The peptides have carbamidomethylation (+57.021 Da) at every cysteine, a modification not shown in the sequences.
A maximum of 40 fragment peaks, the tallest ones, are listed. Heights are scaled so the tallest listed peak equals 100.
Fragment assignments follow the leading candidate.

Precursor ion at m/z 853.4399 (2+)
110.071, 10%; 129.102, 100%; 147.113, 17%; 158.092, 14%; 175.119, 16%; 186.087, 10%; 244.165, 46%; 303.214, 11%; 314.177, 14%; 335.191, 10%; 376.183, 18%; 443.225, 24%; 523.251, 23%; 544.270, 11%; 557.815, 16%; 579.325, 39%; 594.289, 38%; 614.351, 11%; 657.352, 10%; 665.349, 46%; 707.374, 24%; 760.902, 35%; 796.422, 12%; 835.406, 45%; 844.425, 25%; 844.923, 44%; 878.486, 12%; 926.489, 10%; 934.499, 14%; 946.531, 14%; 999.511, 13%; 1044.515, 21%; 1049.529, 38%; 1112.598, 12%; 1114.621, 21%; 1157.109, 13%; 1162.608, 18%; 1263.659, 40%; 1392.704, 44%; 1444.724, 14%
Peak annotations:
- 147.113: y1
- 376.183: y3
- 523.251: y4
- 594.289: y5
- 707.374: y6
- 934.499: y8
- 1049.529: y9
- 1162.608: y10
- 1263.659: y11
- 1392.704: y12
- 760.902: y13^2+
- 796.422: y14^2+
- 186.087: b2
- 443.225: b4
- 544.270: b5
- 657.352: b6
- 999.511: b9
- 1112.598: b10
- 129.102: y1-H2O
- 158.092: a2
- 844.923: prec-NH3^2+
Peptide call: NAKETIDQVIAFNDK
Confidence: 0.99
Molecular formula: C74H120N20O26
Theoretical neutral mass: 1704.8683 Da
Error: -1.8 ppm
Matched intensity: 59%
Bonds covered: 12 of 14
Neutral mass: 1704.865 Da
Order not shown by the fragments: Q8-V9, N13-D14

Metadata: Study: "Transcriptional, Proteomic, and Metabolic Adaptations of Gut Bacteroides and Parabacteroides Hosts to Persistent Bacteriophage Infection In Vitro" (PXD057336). Proteins were proteolysed with trypsin. How were the spectra acquired? On Orbitrap Exploris 480, using HCD.